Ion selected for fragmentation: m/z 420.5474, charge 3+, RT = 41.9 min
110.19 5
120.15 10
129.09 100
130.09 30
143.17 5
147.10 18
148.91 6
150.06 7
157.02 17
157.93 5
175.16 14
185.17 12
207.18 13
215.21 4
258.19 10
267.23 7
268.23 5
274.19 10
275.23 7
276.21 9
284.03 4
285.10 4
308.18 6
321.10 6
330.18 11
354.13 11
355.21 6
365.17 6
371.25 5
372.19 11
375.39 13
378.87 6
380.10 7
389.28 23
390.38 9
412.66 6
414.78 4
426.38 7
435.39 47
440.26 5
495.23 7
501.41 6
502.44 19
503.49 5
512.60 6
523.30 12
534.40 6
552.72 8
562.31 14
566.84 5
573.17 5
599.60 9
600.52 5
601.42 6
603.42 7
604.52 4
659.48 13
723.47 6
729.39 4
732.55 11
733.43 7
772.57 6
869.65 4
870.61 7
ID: GVSFHEIDVEK
Confidence: 99%
Alternative assignments: n/a
Mods: none | Molecular formula: C56H86N14O19 | Calculated monoisotopic mass: 1258.6194 Da | Error: +0.8 ppm | Share of listed intensity explained: 39% | Bonds covered: 7 of 10 | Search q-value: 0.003 | From protein: Glutaredoxin (Mchl_3601, B7KW64) | Species: Methylorubrum extorquens | Observed mass: 1258.620 Da
Fragment annotation:
ion	m/z
a2 or y1-H2O	129.09
y7(2+)	435.39
y1	147.10
b2	157.02
y3	375.39
y6	732.55
y2-H2O	258.19
imm F	120.15
y2	276.21
y9(2+)	552.72
y5	603.42
y6 13C	733.43
imm H	110.19
y7	869.65

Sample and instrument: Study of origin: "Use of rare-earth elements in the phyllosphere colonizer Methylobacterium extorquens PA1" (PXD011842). The sample was sourced from Methylorubrum extorquens PA1. Experimental condition: strain: PA1; material: bacterial cells. The peptides come from proteins digested with trypsin. Fragment spectra were generated by HCD and measured on Orbitrap Fusion. Fragment tolerance: 0.5 m/z.